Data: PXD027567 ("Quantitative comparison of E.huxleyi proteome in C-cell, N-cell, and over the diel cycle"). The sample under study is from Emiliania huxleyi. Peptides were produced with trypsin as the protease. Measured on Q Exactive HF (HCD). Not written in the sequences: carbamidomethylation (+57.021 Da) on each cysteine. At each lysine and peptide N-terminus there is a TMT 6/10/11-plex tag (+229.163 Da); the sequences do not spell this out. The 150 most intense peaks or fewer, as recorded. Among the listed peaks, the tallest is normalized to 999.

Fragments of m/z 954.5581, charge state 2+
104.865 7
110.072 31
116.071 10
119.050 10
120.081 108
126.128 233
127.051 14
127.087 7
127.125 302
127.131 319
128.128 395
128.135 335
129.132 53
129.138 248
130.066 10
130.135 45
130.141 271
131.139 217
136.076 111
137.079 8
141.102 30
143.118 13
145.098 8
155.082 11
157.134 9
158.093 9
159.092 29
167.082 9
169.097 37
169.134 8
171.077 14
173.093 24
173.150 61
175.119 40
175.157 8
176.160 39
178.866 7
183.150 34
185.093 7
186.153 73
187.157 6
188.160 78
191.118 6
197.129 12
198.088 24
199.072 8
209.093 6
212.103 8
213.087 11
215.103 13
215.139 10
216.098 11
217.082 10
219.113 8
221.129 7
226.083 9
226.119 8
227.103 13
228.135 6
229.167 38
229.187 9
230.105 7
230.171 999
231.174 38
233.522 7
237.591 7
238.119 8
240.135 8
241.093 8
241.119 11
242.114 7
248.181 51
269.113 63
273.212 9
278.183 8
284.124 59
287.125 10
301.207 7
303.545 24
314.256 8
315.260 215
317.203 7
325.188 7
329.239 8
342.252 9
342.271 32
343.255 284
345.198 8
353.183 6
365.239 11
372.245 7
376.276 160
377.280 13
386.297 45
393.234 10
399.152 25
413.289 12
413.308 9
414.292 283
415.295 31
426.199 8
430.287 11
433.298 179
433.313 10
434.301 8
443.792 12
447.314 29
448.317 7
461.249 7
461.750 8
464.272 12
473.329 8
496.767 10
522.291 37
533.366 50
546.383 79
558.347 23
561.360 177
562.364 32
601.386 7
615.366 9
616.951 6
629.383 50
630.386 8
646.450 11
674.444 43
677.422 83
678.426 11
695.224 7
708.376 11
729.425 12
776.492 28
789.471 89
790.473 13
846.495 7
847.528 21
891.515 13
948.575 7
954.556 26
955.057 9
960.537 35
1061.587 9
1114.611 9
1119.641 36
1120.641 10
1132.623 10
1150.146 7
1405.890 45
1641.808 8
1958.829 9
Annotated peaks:
| m/z | ion |
|---|---|
| 230.171 | tag ion |
| 128.128 | reporter ion |
| 128.135 | reporter ion |
| 127.131 | reporter ion |
| 127.125 | reporter ion |
| 343.255 | b1 |
| 414.292 | b2 |
| 130.141 | reporter ion |
| 129.138 | reporter ion |
| 126.128 | reporter ion |
| 131.139 | reporter ion |
| 315.260 | a1 |
| 433.298 | y2 |
| 561.360 | b3 |
| 376.276 | y1 |
| 120.081 | imm(F) |
| 789.471 | b5 |
| 677.422 | y4 |
| 546.383 | y3 |
| 129.132 | reporter ion |
| 533.366 | a3 |
| 386.297 | a2 |
| 130.135 | reporter ion |
| 674.444 | b4 |
| 231.174 | tag ion iso1 |
| 1119.641 | y9 |
| 960.537 | b7 |
| 562.364 | b3 iso1 |
| 415.295 | b2 iso1 |
| 776.492 | y5 |
| 954.556 | prec^2 |
| 198.088 | int. NT-H2O |
| 173.093 | int. TA |
| 847.528 | y6 |
| 377.280 | y1 iso1 |
| 790.473 | b5 iso1 |
| 155.082 | int. TA-H2O |
| 216.098 | int. NT |
| 646.450 | a4 |
| 678.426 | y4 iso1 |
| 1120.641 | y9 iso1 |
| 1132.623 | b9 |
| 1061.587 | b8 |
| 1114.611 | b9-H2O |
| 955.057 | prec^2 iso1 |
| 434.301 | y2 iso1 |
| 145.098 | int. TA-CO |
| 219.113 | int. AF |
| 846.495 | b6 |
| 948.575 | y7 |
| 191.118 | int. AF-CO |
Proposed sequence: IAFLDGNTAVMLGK 0.99
PTMs: only the fixed ones
Chemical formula: C81[13C]8H148N18[15N]2O23S
Monoisotopic mass: 1907.0956 Da
Share of listed intensity explained: 77%
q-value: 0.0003
Residues whose order the peaks leave open: none